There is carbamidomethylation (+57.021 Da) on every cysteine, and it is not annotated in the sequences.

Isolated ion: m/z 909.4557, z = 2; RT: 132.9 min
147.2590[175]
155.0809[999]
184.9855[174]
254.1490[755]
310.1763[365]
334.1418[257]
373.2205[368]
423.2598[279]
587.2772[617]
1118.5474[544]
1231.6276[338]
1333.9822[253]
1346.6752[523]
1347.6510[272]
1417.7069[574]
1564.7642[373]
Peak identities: 155.0809: b2 | 254.1490: b3 | 310.1763: y2 | 423.2598: y3 | 587.2772: b6 | 1118.5474: y8 | 1231.6276: y9 | 1346.6752: y10 | 1417.7069: y11 | 1564.7642: y12
Proposed peptide: PGVFADIEQYQFLYK - 99%
Modifications: none | Formula: C88H124N18O24 | Theoretical neutral mass: 1816.9036 Da | Error: -3.7 ppm | Intensity explained: 78% | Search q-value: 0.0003 | Observed mass: 1816.897 Da

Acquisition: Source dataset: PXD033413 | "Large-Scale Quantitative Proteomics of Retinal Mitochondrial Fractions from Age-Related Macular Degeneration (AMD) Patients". Species of origin: Homo sapiens. RPE pellets freeze/thawed, differential centrifugation to organelle-enriched fraction; surfactant cocktail extraction, precipitation, on-pellet tryptic digestion; nano-LC (65 cm C18, 180 min) Orbitrap Fusion Lumos DDA, HCD, 240k MS1 (IonStar label-free). Recorded for this sample: material: retinal pigment epithelium, organelle-enriched fraction; clinical group: early AMD (Minnesota Grading System stage 2). Peptides were produced with trypsin as the protease. Mass spectrometer used: Orbitrap Fusion Lumos.